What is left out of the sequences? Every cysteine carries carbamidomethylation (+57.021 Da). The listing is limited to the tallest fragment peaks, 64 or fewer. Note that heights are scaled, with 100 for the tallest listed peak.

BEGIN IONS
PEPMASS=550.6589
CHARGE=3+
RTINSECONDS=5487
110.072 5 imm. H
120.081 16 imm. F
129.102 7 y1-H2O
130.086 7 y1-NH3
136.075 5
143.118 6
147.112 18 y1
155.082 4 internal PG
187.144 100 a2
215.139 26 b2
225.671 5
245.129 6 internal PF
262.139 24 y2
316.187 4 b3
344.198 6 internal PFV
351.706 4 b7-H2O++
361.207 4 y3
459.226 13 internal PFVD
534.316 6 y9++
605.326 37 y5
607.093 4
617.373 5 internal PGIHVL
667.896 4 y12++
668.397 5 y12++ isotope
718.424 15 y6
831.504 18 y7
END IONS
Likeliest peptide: TLTPGIHVLIPFVDK
Match probability: 99%
Molecular formula: C79H128N18O20; Calculated mass: 1648.9552 Da; Error: -0.2 ppm; Intensity explained: 94%; Bonds covered: 9 of 14; Protein: Band 7 domain-containing protein (LOC101254460, A0A3Q7FMF5); Order not fixed by the main ion series: T1-L2, P4-I6, H7-V8, P11-F12

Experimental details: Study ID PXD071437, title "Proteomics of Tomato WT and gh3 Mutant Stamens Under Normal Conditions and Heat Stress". The sample analysed here came from Solanum lycopersicum. The sample: strain: Micro-Tom; material: stamens from 10 mm floral buds. Proteolysis was carried out with trypsin. The spectra were recorded on Q Exactive.